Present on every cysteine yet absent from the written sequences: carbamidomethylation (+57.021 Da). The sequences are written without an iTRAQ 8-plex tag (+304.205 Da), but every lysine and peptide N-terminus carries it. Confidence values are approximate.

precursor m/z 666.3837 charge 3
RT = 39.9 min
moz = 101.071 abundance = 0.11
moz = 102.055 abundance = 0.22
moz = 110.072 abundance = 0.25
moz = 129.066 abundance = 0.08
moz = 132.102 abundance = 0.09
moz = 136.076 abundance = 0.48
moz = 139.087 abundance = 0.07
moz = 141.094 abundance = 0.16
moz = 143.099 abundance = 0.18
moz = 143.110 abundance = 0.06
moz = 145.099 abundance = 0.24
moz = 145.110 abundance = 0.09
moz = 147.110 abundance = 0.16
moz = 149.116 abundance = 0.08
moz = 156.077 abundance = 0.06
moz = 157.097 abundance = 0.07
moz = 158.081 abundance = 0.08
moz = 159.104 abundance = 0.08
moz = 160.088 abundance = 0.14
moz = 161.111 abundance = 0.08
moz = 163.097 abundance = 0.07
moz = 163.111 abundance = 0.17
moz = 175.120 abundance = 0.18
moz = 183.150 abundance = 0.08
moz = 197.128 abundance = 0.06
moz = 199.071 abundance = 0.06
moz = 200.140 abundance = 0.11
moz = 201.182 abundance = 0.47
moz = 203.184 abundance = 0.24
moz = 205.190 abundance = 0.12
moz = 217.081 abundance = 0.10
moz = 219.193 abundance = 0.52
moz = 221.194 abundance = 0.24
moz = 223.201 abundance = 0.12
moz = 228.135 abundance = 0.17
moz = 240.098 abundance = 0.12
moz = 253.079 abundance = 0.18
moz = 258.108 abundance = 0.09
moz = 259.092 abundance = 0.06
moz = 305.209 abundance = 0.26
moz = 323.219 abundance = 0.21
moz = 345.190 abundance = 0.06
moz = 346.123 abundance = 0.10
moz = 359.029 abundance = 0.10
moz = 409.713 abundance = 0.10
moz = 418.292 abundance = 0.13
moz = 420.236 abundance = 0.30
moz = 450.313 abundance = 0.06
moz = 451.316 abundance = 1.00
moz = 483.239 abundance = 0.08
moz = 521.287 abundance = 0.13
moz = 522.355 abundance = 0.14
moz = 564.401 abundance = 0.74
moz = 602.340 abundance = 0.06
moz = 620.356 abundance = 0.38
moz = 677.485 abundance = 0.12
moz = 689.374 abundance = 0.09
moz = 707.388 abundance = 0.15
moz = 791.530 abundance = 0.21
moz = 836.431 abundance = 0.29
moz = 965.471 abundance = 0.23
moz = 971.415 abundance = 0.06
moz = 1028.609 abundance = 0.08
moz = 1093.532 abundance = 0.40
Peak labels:
- y1 +K, 451.316
- y2 +L, 564.401
- y3 +I, 677.485
- y4 +N, 791.530
- b1 +D, 420.236
- b2 +T, 521.287
- b3 +V, 620.356
- b4 +S, 707.388
- b5 +E, 836.431
- b6 +E, 965.471
- b7 +Q, 1093.532
- b3-H2O, 602.340
- b4-H2O, 689.374
- SEE internal, 346.123
- Imm-Q, 101.071
- Imm-E, 102.055
Ranked matches:
1. DTVSEEQINILK | 99%
Mods: only the fixed ones | Chemical formula: C73[13C]14H149N21[15N]2O29 | Matched intensity: 40% | Bond coverage: 11 of 11 | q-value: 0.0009 | Protein match: Myosin Va (C7M84_021216, A0A3R7PFB5) | Order not shown by the fragments: none

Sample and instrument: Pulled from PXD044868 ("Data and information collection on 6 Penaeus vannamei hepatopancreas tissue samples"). The sample was prepared from Penaeus vannamei. The sample: material: hepatopancreas; treatment: white spot syndrome virus infection; time: 12 h post infection. Protein cleavage by trypsin. Measured on Q Exactive HF.